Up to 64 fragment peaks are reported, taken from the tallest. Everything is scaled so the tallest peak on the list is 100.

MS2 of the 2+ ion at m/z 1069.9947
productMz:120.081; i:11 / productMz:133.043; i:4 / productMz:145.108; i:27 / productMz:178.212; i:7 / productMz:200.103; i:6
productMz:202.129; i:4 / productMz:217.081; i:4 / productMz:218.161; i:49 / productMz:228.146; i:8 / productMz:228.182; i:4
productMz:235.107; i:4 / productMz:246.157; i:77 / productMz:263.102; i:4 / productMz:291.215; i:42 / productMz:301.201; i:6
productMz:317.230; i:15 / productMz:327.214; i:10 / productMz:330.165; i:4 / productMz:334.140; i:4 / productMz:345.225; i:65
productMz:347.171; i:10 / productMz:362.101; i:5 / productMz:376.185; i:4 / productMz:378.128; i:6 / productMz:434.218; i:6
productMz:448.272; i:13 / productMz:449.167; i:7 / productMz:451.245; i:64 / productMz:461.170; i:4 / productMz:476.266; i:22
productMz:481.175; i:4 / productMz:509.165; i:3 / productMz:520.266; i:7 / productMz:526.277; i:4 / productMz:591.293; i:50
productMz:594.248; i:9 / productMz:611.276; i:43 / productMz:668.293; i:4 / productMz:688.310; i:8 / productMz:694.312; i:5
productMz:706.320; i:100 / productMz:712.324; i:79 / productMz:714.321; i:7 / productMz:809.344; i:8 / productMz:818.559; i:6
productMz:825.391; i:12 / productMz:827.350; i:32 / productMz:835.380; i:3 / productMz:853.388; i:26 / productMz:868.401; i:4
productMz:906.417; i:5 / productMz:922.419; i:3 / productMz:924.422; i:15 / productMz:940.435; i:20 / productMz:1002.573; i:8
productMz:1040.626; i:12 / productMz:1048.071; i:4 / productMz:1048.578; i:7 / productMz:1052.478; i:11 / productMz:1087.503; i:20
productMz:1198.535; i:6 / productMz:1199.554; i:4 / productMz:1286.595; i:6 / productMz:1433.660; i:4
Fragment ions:
- 291.215: y1
- 451.245: y2
- 611.276: y3
- 712.324: y4
- 827.350: y5
- 940.435: y6
- 1087.503: y7
- 1286.595: y9
- 1433.660: y10
- 246.157: b1
- 345.225: b2
- 476.266: b3
- 591.293: b4
- 706.320: b5
- 853.388: b6
- 924.422: b7
- 1052.478: b8
- 1199.554: b9
- 434.218: y2-NH3
- 594.248: y3-NH3
- 694.312: y4-H2O
- 809.344: y5-H2O
- 922.419: y6-H2O
- 1198.535: y8-NH3
- 327.214: b2-H2O
- 688.310: b5-H2O
- 835.380: b6-H2O
- 906.417: b7-H2O
- 218.161: a1
- 317.230: a2
- 448.272: a3
- 825.391: a6
- 200.103: internal AQ
- 217.081: internal DT
- 235.107: internal DF-CO
- 263.102: internal DF
- 330.165: internal LDT
- 334.140: internal DFA
- 347.171: internal FAQ
- 362.101: internal MDD
- 376.185: internal FLD
- 378.128: internal DDF
- 449.167: internal DDFA
- 461.170: internal VMDD
- 120.081: immonium F
- 133.043: immonium C(cam)
- 145.108: cleaved tag
Peptide call: (itraq4)-TVMDDFAQFLDTC(cam)C(cam)K(itraq4)
Chance of being right: 99%
Chemical formula: C86[13C]6H143N21[15N]2O29S3
Calculated mass: 2137.9726 Da
Error: +1.0 ppm
Matched intensity: 90%
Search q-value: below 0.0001
Protein match: Albumin (Alb, P07724)
Species: Mus musculus
Neutral mass: 2137.975 Da
Order taken from the database: none

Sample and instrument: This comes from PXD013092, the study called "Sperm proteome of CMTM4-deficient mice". Material from Mus musculus was analysed. Cleaved with trypsin. The measurements were made on Q Exactive.